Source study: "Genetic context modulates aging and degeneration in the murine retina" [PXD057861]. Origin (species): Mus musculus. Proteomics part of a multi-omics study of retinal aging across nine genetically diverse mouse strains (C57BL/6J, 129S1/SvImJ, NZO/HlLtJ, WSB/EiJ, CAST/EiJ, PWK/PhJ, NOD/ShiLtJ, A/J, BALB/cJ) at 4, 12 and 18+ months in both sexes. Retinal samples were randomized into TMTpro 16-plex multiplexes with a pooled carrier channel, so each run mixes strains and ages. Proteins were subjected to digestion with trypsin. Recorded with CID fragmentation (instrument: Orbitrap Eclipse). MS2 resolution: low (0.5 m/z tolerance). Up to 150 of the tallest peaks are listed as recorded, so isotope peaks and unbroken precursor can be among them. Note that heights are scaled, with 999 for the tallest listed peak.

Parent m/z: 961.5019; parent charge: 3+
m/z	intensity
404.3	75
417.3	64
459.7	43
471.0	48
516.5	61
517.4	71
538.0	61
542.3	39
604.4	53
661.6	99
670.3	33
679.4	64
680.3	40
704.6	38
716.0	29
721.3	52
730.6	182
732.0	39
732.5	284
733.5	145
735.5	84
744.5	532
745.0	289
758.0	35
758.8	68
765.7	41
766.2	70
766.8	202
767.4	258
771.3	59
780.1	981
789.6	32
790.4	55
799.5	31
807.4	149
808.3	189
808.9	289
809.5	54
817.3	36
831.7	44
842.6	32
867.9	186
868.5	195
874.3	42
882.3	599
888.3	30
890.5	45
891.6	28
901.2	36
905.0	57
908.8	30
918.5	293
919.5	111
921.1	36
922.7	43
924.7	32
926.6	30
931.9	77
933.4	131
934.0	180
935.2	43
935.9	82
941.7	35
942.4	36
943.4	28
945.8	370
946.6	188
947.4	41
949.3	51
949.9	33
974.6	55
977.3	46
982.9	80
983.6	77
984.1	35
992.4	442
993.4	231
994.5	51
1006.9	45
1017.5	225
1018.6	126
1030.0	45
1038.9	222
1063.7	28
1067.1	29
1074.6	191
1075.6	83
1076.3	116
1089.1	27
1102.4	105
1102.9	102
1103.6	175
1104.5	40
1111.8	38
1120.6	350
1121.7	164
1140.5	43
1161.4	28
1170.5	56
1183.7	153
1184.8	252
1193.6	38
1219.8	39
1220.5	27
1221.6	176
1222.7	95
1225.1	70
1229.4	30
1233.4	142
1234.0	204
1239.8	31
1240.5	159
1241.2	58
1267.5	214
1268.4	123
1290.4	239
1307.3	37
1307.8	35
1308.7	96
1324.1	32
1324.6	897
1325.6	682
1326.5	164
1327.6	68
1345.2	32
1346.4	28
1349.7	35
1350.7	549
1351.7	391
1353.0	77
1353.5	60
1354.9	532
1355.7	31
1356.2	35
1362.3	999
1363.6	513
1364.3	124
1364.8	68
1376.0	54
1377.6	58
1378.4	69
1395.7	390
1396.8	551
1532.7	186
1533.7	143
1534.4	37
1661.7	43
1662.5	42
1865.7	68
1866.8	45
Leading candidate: (+304.21)-VLSGAWVGFEHAGFQGQQYVLER (99%)
Formula: C127[13C]7H197N33[15N]2O36; Calculated mass: 2881.4836 Da; Mass error: +0.1 ppm; Share of listed intensity explained: 59%; Backbone bonds with an ion: 19 of 22; Species: Mus musculus
Fragment annotation:
- 417.3: y3
- 679.4: y5
- 807.4: y6
- 992.4: y8
- 1120.6: y9
- 1267.5: y10
- 1324.6: y11
- 1395.7: y12
- 1532.7: y13
- 767.4: y13(2+)
- 1661.7: y14
- 905.0: y15(2+)
- 933.4: y16(2+)
- 982.9: y17(2+)
- 1076.3: y18(2+)
- 1183.7: y21(2+)
- 1240.5: y22(2+)
- 404.3: b1
- 517.4: b2
- 604.4: b3
- 732.5: b5
- 918.5: b6
- 1017.5: b7
- 1074.6: b8
- 1221.6: b9
- 1350.7: b10
- 744.5: b11(2+)
- 780.1: b12(2+)
- 808.9: b13(2+)
- 882.3: b14(2+)
- 945.8: b15(2+)
- 1038.9: b17(2+)
- 1234.0: b20(2+)
- 1290.4: b21(2+)
- 1354.9: b22(2+)
- 790.4: y6-NH3
- 735.5: b11-H2O(2+) or y19-H2O(3+)
- 733.5: b5 iso1
- 919.5: b6 iso1
- 993.4: y8 iso1
- 1018.6: b7 iso1
- 1075.6: b8 iso1
- 1121.7: y9 iso1
- 1222.7: b9 iso1
- 1268.4: y10 iso1
- 1325.6: y11 iso1
- 1351.7: b10 iso1
- 1533.7: y13 iso1